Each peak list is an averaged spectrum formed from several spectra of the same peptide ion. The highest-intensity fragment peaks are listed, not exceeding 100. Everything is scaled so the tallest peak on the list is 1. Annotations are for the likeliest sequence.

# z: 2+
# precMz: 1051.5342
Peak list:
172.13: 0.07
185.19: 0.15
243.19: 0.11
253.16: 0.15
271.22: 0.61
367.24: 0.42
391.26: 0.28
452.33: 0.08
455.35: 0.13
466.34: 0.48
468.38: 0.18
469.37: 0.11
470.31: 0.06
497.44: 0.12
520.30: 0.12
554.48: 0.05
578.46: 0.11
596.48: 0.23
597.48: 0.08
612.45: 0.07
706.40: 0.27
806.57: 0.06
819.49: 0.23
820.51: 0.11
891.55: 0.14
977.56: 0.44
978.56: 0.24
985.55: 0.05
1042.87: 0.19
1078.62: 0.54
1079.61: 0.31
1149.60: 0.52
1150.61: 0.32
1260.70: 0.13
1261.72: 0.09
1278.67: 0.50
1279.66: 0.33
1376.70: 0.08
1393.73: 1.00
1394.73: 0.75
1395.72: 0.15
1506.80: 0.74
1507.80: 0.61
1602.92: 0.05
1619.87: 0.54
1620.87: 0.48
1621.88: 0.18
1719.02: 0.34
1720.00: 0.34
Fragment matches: 391.26 y3 +SER; 520.30 y4 +E; 706.40 y6 +DA; 819.49 y7 +L; 977.56 y9 +SA; 1078.62 y10 +T; 1149.60 y11 +A; 1278.67 y12 +E; 1393.73 y13 +D; 1506.80 y14 +L; 1619.87 y15 +L; 1719.02 y16 +V; 271.22 b3 +QAA; 596.48 b6 +IVL; 1260.70 y12-18; 1376.70 y13-17; 1602.92 y15-17; 253.16 b3-18; 367.24 b4-17; 466.34 b5-17; 578.46 b6-18; 806.57 b8-18; 172.13 a2; 243.19 a3; 455.35 a5; 1042.87 p-18^2; 597.48 b6 isotope; 820.51 y7 isotope; 978.56 y9 isotope; 1079.61 y10 isotope; 1150.61 y11 isotope; 1261.72 y12-18 isotope; 1279.66 y12 isotope; 1394.73 y13 isotope; 1507.80 y14 isotope; 1620.87 y15 isotope; 1720.00 y16 isotope
Possible identities:
- QAAIVLLDEATSALDAESER	99%
Chemical formula: C88H148N24O35
Calculated mass: 2101.0539 Da
Bond coverage: 13 of 19
Order not fixed by the main ion series: Q1-A3, S12-A13, D15-A16, S18-R20

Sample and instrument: This sample is of Zea mays origin. Fragmentation by HCD. Low-resolution MS/MS; allow 0.5 m/z on fragment masses.